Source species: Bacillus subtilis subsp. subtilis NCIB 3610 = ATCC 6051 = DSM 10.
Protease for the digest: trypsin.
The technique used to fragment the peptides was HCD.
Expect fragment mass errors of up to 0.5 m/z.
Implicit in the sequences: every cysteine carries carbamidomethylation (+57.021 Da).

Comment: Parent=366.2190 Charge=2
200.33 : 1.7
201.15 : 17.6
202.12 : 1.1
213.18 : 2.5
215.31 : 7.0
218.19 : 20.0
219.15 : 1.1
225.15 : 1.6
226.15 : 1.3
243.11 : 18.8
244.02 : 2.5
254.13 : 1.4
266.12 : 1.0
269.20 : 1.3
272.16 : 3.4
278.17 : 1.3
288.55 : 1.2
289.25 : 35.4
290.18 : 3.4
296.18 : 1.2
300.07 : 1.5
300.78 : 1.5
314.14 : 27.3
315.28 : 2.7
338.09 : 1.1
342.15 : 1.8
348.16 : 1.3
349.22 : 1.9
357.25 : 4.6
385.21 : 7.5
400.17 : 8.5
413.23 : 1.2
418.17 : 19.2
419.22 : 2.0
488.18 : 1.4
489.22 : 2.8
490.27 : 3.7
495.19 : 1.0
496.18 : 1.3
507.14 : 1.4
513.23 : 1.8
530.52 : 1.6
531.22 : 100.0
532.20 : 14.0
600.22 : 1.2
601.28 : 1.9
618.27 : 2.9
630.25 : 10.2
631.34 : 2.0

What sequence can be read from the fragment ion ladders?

The uncharged mass of the precursor at m/z 366.2190 (2+) is 730.423 Da.

y-ion ladder, read starting at the C-terminus, from H2O plus a proton (19.018):
y2 218.19: +199.17 = perhaps A + K/Q (order unknown)
y3 289.25: +71.06 = A
y4 418.17: +128.92 = E
y5 531.22: +113.05 = L/I
y6 630.25: +99.03 = V
Beyond the last y ion, up to the whole peptide (MH+): 101.18 = T

With a proton (1.007) as the starting point, the b ladder from the N-terminus reads:
b2 201.15: +200.14 = perhaps A + E, or L/I + S, or T + V (order unknown)
b3 314.14: +112.99 = L/I

Reading, N- to C-terminus: TVLEA[gap 199.17] (unresolved stretches are given as masses). L stands for leucine or isoleucine, which have the same mass.

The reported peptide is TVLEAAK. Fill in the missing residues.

AK weighs 199.132, for the gap of 199.17.
Peptide mass: 730.423 Da (calculated).

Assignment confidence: confident, 99%
What each peak is:
- 201.15: b2
- 218.19: y2
- 272.16: y3-NH3
- 289.25: y3
- 314.14: b3
- 357.25: p-H2O^2
- 400.17: y4-H2O
- 418.17: y4
- 419.22: y4 isotope
- 531.22: y5
- 532.20: y5 isotope
- 630.25: y6
- 631.34: y6 isotope